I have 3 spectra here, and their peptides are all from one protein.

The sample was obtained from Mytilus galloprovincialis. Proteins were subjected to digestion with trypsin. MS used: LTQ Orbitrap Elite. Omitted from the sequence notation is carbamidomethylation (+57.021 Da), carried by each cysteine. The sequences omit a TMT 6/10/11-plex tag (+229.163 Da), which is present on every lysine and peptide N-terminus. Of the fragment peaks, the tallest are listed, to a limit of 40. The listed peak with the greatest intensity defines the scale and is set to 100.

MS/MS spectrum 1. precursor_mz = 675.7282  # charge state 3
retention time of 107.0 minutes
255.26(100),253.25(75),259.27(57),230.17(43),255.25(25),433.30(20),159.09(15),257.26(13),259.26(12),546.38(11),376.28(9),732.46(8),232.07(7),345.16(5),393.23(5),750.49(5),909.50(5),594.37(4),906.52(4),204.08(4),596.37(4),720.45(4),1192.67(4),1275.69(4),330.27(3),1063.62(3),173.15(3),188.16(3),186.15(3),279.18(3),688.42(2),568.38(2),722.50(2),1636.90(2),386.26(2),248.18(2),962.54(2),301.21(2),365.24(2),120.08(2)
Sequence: YKPTDETWIGK, 99%
Matched peaks: y1 = 376.28 | y2 = 433.30 | y3 = 546.38 | y4 = 732.46 | y6 = 962.54 | y9 = 1275.69 | b1 = 393.23 | b2 = 750.49 | b5 = 1063.62 | b6 = 1192.67 | a1 = 365.24 | a2 = 722.50 | Imm-W = 159.09 | whole tag = 230.17

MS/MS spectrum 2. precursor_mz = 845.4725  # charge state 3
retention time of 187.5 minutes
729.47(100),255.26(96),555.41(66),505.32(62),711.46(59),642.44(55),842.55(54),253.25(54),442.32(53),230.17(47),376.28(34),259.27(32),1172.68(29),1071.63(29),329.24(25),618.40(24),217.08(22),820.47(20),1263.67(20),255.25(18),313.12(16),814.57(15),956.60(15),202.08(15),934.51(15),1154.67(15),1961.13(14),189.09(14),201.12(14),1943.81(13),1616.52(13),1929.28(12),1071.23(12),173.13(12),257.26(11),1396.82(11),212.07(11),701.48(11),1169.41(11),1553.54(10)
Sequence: VLLSSINDTVSELNSDIEK, 99%
Matched peaks: y1 = 376.28 | y2 = 505.32 | y3 = 618.40 | y5 = 820.47 | y6 = 934.51 | y9 = 1263.67 | b1 = 329.24 | b2 = 442.32 | b3 = 555.41 | b4 = 642.44 | b5 = 729.47 | b6 = 842.55 | b7 = 956.60 | b8 = 1071.63 | b9 = 1172.68 | b5-H2O = 711.46 | b9-H2O = 1154.67 | a5 = 701.48 | a6 = 814.57 | internal LS-CO = 173.13 | internal DT-CO = 189.09 | internal LS = 201.12 | internal NS = 202.08 | internal DT = 217.08 | whole tag = 230.17

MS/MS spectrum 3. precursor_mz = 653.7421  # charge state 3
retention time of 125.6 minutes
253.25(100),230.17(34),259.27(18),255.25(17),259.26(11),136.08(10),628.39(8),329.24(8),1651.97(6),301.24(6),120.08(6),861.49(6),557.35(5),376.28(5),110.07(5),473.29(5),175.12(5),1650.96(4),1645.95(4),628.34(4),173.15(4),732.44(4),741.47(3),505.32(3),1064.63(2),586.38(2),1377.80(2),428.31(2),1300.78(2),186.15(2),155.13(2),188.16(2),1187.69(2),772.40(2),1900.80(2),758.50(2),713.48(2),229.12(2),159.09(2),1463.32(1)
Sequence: VVEAIKENIEK, 99%
Matched peaks: y1 = 376.28 | y2 = 505.32 | y4 = 732.44 | y5 = 861.49 | b1 = 329.24 | b2 = 428.31 | b3 = 557.35 | b4 = 628.39 | b5 = 741.47 | a1 = 301.24 | a5 = 713.48 | whole tag = 230.17

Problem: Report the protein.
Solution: Uncharacterized protein (MGAL_10B015146, A0A8B6CXK0).

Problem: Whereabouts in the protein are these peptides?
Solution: VVEAIKENIEK (26-36), VLLSSINDTVSELNSDIEK (61-79), YKPTDETWIGK (361-371).

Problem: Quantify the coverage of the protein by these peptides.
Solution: 41 out of 451 residues (9%).